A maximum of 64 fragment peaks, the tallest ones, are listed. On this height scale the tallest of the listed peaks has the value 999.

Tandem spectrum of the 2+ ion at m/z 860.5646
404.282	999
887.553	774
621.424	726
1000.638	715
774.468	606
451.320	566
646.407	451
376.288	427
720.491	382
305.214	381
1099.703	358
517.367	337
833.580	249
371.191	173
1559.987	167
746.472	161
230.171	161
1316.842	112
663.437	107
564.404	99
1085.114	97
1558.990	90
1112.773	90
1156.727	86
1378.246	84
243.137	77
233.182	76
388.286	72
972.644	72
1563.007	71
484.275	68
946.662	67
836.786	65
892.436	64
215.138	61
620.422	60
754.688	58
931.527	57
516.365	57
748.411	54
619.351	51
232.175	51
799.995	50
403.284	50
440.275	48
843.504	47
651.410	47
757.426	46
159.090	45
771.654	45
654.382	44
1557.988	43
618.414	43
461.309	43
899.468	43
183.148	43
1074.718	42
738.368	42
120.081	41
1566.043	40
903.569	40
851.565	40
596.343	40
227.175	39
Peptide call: [TMTpro]-VIEQLLVGLK[TMTpro] (very high, 99%)
Mass error: -0.5 ppm
Matched intensity: 76%
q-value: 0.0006
Species: Homo sapiens
Precursor neutral mass: 1719.115 Da
Fragment annotation:
404.282	999 (b1)
887.553	774 (b5)
621.424	726 (y3)
1000.638	715 (b6)
774.468	606 (b4)
451.320	566 (y1)
646.407	451 (b3)
376.288	427 (a1)
720.491	382 (y4)
305.214	381 (whole tag)
1099.703	358 (b7)
517.367	337 (b2)
833.580	249 (y5)
371.191	173 (int. IEQ)
1559.987	167 (unassigned)
746.472	161 (a4)
230.171	161 (unassigned)
1316.842	112 (y9)
663.437	107 (unassigned)
564.404	99 (y2)
1085.114	97 (unassigned)
1558.990	90 (unassigned)
1112.773	90 (unassigned)
1156.727	86 (b8)
1378.246	84 (unassigned)
243.137	77 (unassigned)
233.182	76 (unassigned)
388.286	72 (unassigned)
972.644	72 (a6)
1563.007	71 (unassigned)
484.275	68 (int. IEQL)
946.662	67 (y6)
836.786	65 (unassigned)
892.436	64 (unassigned)
215.138	61 (unassigned)
620.422	60 (unassigned)
754.688	58 (unassigned)
931.527	57 (unassigned)
516.365	57 (unassigned)
748.411	54 (unassigned)
619.351	51 (unassigned)
232.175	51 (unassigned)
799.995	50 (unassigned)
403.284	50 (unassigned)
440.275	48 (unassigned)
843.504	47 (unassigned)
651.410	47 (unassigned)
757.426	46 (unassigned)
159.090	45 (unassigned)
771.654	45 (unassigned)
654.382	44 (unassigned)
1557.988	43 (unassigned)
618.414	43 (a3)
461.309	43 (unassigned)
899.468	43 (unassigned)
183.148	43 (unassigned)
1074.718	42 (y7)
738.368	42 (unassigned)
120.081	41 (unassigned)
1566.043	40 (unassigned)
903.569	40 (unassigned)
851.565	40 (precursor-H2O^2)
596.343	40 (unassigned)
227.175	39 (int. LL)

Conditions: Biological source: Homo sapiens. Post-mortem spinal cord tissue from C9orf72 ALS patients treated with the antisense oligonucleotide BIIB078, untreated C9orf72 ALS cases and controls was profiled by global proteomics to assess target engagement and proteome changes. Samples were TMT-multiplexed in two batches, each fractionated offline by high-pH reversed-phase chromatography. Experimental condition: run type: fraction series; material: spinal cord tissue; extract: high-pH reversed-phase peptide fraction; fraction: 43. Digestion was done with trypsin. Note that the data were acquired on Orbitrap Astral with HCD fragmentation.